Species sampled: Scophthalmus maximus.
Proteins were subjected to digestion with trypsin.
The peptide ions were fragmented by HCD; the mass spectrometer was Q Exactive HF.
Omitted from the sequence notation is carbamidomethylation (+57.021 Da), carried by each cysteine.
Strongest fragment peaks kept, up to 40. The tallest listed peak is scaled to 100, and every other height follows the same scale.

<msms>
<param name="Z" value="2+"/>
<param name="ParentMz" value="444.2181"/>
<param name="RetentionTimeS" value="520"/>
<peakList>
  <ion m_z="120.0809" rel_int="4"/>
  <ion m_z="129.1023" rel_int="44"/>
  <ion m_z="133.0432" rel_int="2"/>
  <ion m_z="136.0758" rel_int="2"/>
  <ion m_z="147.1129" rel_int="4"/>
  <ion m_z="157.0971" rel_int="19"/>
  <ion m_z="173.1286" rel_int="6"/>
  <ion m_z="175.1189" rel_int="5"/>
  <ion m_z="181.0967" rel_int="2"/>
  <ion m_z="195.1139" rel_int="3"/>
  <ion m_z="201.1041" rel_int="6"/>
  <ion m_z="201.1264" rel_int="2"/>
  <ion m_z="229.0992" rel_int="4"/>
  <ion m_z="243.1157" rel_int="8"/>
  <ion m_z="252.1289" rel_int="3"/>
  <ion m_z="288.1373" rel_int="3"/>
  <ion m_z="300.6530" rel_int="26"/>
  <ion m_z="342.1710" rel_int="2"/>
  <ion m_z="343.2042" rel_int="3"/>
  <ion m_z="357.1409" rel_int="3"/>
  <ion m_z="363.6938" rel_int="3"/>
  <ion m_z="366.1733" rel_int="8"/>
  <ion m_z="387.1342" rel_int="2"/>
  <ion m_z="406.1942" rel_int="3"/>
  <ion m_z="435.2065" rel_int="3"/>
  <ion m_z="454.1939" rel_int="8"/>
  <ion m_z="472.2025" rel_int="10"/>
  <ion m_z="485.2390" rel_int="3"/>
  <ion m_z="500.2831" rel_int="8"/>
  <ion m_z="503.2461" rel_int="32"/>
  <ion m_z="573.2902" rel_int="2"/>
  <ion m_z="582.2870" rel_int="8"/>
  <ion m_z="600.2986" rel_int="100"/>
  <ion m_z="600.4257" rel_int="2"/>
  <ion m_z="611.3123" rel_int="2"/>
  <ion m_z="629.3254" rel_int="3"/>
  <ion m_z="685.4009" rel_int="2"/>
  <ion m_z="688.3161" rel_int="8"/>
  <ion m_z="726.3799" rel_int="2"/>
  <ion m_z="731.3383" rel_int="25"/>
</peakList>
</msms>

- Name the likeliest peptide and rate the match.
  GVMPPGSDK - 99%

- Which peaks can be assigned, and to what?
  y6 (600.2986) | a2 (129.1023) | y5 (503.2461) | y6 2+ (300.6530) | y7 (731.3383) | b2 (157.0971) | y7 2+ (366.1733) | y6-H2O (582.2870) | int(PPGSD) (454.1939) | int(MP-CO) (201.1041) | int(MP) (229.0992) | y1 (147.1129) | y5 2+ (252.1289) | y4 (406.1942) | y5-H2O (485.2390) | int(PP) (195.1139) | int(PGSD) (357.1409) | b3 (288.1373)